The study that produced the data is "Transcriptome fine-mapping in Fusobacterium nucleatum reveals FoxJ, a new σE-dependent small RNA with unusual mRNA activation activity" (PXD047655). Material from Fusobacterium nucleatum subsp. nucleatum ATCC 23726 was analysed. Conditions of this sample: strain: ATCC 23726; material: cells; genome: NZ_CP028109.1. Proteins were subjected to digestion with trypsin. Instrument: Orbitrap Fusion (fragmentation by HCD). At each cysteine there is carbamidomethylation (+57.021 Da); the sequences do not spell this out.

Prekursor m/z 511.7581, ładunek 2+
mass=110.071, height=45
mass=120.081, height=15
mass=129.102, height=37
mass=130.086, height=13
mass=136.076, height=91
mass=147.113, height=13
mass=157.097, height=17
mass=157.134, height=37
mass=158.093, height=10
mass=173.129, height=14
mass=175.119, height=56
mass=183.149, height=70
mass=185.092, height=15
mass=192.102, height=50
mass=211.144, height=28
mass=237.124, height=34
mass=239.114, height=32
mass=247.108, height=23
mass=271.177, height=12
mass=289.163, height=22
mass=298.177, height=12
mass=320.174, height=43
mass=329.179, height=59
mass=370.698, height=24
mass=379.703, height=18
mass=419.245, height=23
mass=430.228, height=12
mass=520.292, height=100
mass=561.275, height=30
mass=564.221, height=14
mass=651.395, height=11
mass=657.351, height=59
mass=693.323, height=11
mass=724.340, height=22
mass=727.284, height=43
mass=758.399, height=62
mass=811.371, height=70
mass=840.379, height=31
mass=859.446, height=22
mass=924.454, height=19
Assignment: YTTHTMLR
Assignment confidence: 99%
Elemental formula: C44H71N13O13S
Calculated mass: 1021.5015 Da
Mass error: +0.1 ppm
Intensity explained: 55%
Bonds covered: 6 of 7
Ions assigned: 520.292: y4; 136.076: immonium Y; 758.399: y6; 657.351: y5; 329.179: y5^2; 175.119: y1; 110.071: immonium H; 320.174: y5-H2O^2; 237.124: a2; 239.114: TH internal; 370.698: y6-H2O^2; 419.245: y3; 247.108: b2-H2O; 859.446: y7; 379.703: y6^2; 430.228: y7^2; 271.177: y2-NH3; 158.093: y1-NH3